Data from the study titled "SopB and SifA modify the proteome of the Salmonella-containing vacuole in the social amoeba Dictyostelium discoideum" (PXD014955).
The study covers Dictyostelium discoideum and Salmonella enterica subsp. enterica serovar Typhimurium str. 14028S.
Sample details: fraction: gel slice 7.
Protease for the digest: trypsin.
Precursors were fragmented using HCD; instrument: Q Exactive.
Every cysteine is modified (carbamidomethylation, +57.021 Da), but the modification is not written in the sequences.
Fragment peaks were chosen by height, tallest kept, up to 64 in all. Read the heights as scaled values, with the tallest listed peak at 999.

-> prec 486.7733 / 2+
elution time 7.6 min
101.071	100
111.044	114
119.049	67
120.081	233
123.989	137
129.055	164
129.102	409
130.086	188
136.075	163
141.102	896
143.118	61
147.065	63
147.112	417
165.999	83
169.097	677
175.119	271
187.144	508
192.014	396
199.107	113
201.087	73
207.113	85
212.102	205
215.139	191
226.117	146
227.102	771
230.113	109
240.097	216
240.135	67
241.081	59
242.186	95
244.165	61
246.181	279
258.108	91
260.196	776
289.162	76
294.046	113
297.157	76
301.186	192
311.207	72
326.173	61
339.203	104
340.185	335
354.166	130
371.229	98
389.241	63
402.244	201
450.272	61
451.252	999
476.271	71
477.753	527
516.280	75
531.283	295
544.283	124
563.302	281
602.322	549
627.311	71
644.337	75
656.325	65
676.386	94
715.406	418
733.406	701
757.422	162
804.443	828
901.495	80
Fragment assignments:
147.112: y1
246.181: y2
476.271: y4
563.302: y5
676.386: y6
733.406: y7
804.443: y8
901.495: y9
451.252: y9^2
169.097: b2
240.135: b3
297.157: b4
129.102: y1-H2O
130.086: y1-NH3
141.102: a2
226.117: int. PAG
339.203: int. PAGL
Sequence: APAGLSTEVK
Reliability: 0.99
Modifications: none | Bonds covered: 8 of 9 | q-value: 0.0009 | Residues the ladder does not order: T7-E8